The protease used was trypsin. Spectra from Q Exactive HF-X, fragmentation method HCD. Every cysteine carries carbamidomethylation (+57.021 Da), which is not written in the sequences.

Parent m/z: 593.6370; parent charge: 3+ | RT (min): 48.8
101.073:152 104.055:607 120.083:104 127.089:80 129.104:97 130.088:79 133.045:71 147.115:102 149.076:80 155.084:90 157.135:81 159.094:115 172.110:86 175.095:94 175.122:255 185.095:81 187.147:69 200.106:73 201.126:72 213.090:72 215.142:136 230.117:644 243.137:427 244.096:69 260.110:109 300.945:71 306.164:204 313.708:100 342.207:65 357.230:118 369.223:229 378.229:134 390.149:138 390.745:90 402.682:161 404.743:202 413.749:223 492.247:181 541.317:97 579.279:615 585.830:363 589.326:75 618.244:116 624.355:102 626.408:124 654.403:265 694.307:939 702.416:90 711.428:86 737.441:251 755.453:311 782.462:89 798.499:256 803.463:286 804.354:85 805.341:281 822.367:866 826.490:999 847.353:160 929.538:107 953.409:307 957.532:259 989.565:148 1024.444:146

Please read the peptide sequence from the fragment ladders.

With a charge of 3+, the precursor at m/z 593.6370 amounts to 1777.889 Da as a neutral molecule.

The y series is read from the C-terminus and starts from water plus a proton (19.018):
y1 175.122: +156.104 = R
y2 306.164: +131.042 = M
y3 492.247: +186.083 = W
y4 579.279: +87.032 = S
y5 694.307: +115.028 = D
y6 822.367: +128.060 = Q
y7 953.409: +131.042 = M
y8 1024.444: +71.035 = A
Intact peptide (MH+) less the final y ion: 754.45 = a stretch of undetermined residues

Starting from a proton (1.007), the b series reads from the N-terminus:
b2 201.126: +200.119 = tentatively L/I + S, or T + V, order unknown
b3 357.230: +156.104 = R
b5 541.317: +184.087 = tentatively P + S, order unknown
b6 654.403: +113.086 = L/I
b7 755.453: +101.050 = T
b8 826.490: +71.037 = A
b9 957.532: +131.042 = M

Partial sequence: [200.119]R[184.087]LTAMQDSWMR. Read L as L or I.

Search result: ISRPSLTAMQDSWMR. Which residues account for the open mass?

IS accounts for the 200.119 gap (calc. 200.116).
PS accounts for the 184.087 gap (calc. 184.085).
Its calculated mass is 1777.860 Da, and the precursor gives 1777.889.

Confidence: 0.99
What each peak is: 101.073 (imm Q); 104.055 (imm M); 159.094 (imm W); 175.122 (y1); 185.095 (int(PS)); 187.147 (int(LT-CO)); 201.126 (b2); 215.142 (int(LT)); 244.096 (int(QD)); 260.110 (int(MQ)); 306.164 (y2); 357.230 (b3); 369.223 (b7-H2O²⁺); 378.229 (b7²⁺); 402.682 (y6-H2O²⁺); 404.743 (b8-H2O²⁺); 413.749 (b8²⁺); 492.247 (y3); 541.317 (b5); 579.279 (y4); 626.408 (a6); 654.403 (b6); 694.307 (y5); 737.441 (b7-H2O); 755.453 (b7); 798.499 (a8); 804.354 (y6-H2O); 805.341 (y6-NH3); 822.367 (y6); 826.490 (b8); 929.538 (a9); 953.409 (y7); 957.532 (b9); 1024.444 (y8)